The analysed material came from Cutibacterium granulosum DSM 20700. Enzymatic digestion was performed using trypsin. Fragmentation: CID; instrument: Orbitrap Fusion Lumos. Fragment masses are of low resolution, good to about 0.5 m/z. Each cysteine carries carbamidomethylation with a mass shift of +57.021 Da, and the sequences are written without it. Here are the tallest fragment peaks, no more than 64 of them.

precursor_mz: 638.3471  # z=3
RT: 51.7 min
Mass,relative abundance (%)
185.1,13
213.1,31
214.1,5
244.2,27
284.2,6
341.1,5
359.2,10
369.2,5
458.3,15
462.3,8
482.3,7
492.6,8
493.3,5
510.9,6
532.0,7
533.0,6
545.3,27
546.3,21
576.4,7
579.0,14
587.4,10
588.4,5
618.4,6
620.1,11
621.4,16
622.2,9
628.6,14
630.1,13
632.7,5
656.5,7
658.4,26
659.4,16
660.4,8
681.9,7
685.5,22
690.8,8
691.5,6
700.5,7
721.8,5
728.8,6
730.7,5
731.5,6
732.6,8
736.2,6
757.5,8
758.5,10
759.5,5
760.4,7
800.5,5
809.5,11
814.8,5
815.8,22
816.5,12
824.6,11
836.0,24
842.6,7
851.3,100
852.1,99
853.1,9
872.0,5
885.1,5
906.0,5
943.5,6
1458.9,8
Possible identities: {"VIAGN(+0.98)DKGTIGEVLSVDPK": "75%"}
Neutral mass: 1912.019 Da
Annotation: a_2 at 185.1, b_2 at 213.1, y_2 at 244.2, b_3 at 284.2, y_3 at 359.2, y_4 at 458.3, y_5 at 545.3, b_12++ at 579.0, b_13++ at 628.6, y_6 at 658.4, y_7 at 757.5, y_16++ at 815.8, y_17++ at 851.3, y_9 at 943.5